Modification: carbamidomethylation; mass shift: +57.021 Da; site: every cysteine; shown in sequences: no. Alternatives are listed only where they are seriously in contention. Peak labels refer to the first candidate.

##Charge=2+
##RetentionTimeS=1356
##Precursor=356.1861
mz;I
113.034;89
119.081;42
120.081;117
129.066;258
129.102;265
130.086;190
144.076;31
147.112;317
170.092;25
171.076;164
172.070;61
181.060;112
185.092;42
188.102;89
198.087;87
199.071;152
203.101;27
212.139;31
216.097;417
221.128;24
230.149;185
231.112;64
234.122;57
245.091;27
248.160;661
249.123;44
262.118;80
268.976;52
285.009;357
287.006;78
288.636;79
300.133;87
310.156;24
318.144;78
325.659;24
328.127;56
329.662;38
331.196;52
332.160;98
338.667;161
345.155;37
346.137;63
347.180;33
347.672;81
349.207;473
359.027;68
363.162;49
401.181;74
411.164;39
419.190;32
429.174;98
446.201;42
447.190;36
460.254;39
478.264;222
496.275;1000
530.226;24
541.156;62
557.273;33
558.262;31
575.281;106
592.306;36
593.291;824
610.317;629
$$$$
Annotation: {"120.08": "F immonium", "129.10": "y1-H2O", "130.09": "y1-NH3", "147.11": "y1", "185.09": "int. TT-H2O", "188.10": "a2", "198.09": "b2-H2O", "199.07": "b2-NH3", "203.10": "int. TT", "216.10": "b2", "221.13": "int. FT-CO", "230.15": "y2-H2O", "231.11": "int. FT-H2O", "234.12": "int. NF-CO", "248.16": "y2", "249.12": "int. FT", "262.12": "int. NF", "331.20": "y3-H2O", "345.16": "b3-H2O", "346.14": "b3-NH3", "347.18": "prec-H2O^2+", "347.67": "prec-NH3^2+", "349.21": "y3", "363.16": "b3", "446.20": "b4-H2O", "447.19": "b4-NH3", "478.26": "y4-H2O", "496.28": "y4", "592.31": "y5-H2O", "593.29": "y5-NH3", "610.32": "y5"}
Peptide matches:
1) TNFTTK, probability 99%
Mods: none
Formula: C31H50N8O11
Theoretical neutral mass: 710.3599 Da
Share of listed intensity explained: 71%
Bond coverage: 5 of 5
Residues whose order the peaks leave open: none

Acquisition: This sample is of Homo sapiens origin. Digested with trypsin. Fragmentation was done with HCD.